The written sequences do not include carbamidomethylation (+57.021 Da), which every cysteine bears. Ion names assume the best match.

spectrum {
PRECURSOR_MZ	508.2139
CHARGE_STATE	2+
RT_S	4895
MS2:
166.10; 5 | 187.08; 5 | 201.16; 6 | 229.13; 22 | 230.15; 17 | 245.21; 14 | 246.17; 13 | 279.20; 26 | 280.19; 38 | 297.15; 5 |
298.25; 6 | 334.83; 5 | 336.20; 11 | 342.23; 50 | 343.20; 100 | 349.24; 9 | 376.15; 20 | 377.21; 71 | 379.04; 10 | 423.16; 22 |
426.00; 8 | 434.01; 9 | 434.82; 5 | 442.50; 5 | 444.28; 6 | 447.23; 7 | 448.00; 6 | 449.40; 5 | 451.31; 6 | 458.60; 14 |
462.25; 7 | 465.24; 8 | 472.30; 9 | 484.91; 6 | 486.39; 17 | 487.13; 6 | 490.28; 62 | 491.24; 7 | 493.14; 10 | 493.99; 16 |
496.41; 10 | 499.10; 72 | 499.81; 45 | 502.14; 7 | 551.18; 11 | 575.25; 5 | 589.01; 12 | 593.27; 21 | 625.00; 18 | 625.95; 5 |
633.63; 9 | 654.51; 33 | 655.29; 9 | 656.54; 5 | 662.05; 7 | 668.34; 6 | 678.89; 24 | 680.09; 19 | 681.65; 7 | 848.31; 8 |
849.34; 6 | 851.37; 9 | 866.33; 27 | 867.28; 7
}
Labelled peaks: 336.20 [y2 or b3], 423.16 [y3], 447.23 [b4-H2O], 465.24 [b4], 499.10 [prec-H2O++], 551.18 [y4], 575.25 [b5-H2O], 593.27 [b5], 848.31 [b7-H2O], 866.33 [b7], 867.28 [b7 isotope]
Match: SFTEQSWM (very strong, 99%)
Modifications: none | Monoisotopic mass: 1014.4117 Da | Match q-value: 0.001 | Protein: Sushi domain-containing protein 2 (SUSD2, Q9UGT4) | Protein positions: 537-544 | Species: Homo sapiens | Observed mass: 1014.413 Da | Specificity: one end was not made by the enzyme | Order not shown by the fragments: S1-E4, S6-W7

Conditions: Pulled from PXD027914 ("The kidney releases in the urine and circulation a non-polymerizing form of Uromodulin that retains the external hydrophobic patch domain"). organism=Homo sapiens. Recorded for this sample: method: Orbitrap Fusion Lumos, chymotrypsin digest, CID. Digestion was done with chymotrypsin. For these spectra the fragmentation method was CID. Fragments were measured at unit resolution, so match them within 0.5 m/z.